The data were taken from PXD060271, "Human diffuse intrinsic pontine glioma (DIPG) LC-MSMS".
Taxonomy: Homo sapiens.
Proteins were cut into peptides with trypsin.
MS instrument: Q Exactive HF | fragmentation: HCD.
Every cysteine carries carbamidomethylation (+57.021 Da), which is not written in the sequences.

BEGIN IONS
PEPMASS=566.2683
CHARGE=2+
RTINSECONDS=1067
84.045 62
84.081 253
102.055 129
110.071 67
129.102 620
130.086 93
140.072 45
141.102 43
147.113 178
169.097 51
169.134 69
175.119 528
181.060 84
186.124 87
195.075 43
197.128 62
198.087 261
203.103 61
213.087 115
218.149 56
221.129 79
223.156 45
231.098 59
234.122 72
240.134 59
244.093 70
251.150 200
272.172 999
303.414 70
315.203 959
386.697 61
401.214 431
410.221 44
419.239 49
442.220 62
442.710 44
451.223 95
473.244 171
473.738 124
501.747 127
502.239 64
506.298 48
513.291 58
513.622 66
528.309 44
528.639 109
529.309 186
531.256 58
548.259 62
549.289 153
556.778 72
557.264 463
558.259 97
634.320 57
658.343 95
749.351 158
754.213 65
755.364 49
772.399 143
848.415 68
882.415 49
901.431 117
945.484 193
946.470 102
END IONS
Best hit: ETENEKPER - 0.99
Calculated mass: 1130.5204 Da | Mass error: +1.5 ppm | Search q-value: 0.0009 | Source protein: Midasin (MDN1, Q9NU22) | Precursor neutral mass: 1130.522 Da
Interpreted peaks:
immonium E-H2O 84.045
immonium K-NH3 84.081
a1+ 102.055
y1+ 175.119
a2+ 203.103
b2-H2O+ 213.087
b2+ 231.098
y6++ 386.697
y3+ 401.214
y7-H2O++ 442.220
y7-NH3++ 442.710
y7++ 451.223
y8++ 501.747
y4+ 529.309
precursor-H2O++ 557.264
y6-NH3+ 755.364
y6+ 772.399
y7+ 901.431